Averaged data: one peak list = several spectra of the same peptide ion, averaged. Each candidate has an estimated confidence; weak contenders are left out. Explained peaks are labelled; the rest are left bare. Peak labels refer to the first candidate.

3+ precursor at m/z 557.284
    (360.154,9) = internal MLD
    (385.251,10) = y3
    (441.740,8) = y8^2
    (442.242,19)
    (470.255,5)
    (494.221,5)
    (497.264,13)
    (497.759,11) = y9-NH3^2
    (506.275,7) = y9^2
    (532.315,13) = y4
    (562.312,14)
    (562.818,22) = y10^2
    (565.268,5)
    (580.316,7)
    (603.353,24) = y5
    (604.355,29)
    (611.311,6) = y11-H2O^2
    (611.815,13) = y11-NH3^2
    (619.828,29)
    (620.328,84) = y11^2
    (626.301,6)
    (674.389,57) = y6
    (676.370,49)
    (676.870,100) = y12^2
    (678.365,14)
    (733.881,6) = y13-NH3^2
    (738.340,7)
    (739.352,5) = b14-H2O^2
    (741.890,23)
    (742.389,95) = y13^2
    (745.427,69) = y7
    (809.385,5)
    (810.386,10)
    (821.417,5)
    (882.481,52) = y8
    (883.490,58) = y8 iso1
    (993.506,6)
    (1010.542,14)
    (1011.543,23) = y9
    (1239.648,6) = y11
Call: GEMLDLQ[Deamidated]HAAAFLPR (very high)
Elemental formula: C74H116N20O22S; Monoisotopic mass: 1668.8294 Da; Share of listed intensity explained: 72%; Source protein: L-lactate dehydrogenase (P29038); Residues: 81-95; Protein's organism: Zea mays; Residues whose order the peaks leave open: G1-E2, L13-R15

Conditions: The sample comes from Zea mays. Fragmentation used: CID.